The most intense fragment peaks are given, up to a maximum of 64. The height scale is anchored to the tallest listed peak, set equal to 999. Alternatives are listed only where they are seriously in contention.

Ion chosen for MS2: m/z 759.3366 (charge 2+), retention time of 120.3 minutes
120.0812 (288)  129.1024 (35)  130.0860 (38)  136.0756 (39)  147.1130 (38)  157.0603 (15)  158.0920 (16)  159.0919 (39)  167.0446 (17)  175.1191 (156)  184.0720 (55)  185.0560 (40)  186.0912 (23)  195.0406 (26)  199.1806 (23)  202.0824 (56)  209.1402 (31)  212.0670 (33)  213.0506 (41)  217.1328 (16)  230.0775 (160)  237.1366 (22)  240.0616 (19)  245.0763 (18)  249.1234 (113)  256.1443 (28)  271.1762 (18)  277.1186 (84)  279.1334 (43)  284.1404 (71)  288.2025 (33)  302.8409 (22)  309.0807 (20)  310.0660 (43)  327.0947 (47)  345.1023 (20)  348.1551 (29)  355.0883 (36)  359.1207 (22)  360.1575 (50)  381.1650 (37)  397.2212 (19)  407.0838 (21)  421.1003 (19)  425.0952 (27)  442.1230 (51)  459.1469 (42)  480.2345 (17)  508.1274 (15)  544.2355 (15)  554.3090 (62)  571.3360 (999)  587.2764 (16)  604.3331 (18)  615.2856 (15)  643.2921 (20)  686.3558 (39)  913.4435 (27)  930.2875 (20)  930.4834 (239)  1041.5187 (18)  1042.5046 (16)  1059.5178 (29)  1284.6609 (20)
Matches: {"NDNDEPFDPWIR": 0.99}
Mods: none
Calculated mass: 1516.6583 Da
Precursor error: +0.2 ppm
Cleavages seen: 7 of 11
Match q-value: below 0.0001
Protein match: N-acetyltransferase domain-containing protein (PMI3113, B4F0S6)
Organism: Proteus mirabilis
Stretches of unproven order: N1-D2, N3-D4, P6-F7, P9-W10
Interpreted peaks:
120.0812,immonium F
158.0920,y1-NH3
159.0919,immonium W
175.1191,y1
202.0824,a2
212.0670,b2-H2O
213.0506,b2-NH3
230.0775,b2
245.0763,internal DE
256.1443,internal PW-CO
271.1762,y2-NH3
284.1404,internal PW
288.2025,y2
327.0947,b3-NH3
345.1023,internal DND
359.1207,internal NDE
360.1575,internal PFD
397.2212,internal PWI
442.1230,b4-NH3
459.1469,b4
554.3090,y4-NH3
571.3360,y4
643.2921,internal PFDPW
686.3558,y5
930.4834,y7
1041.5187,y8-H2O
1042.5046,y8-NH3
1059.5178,y8

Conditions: Species in the dataset: Candida albicans and Proteus mirabilis HI4320. Recorded for this sample: strain: HI4320; medium: KBM cell culture medium; treatment: none (unconditioned medium); time: 5 h. The proteins underwent trypsin digestion. Acquired on Q Exactive HF.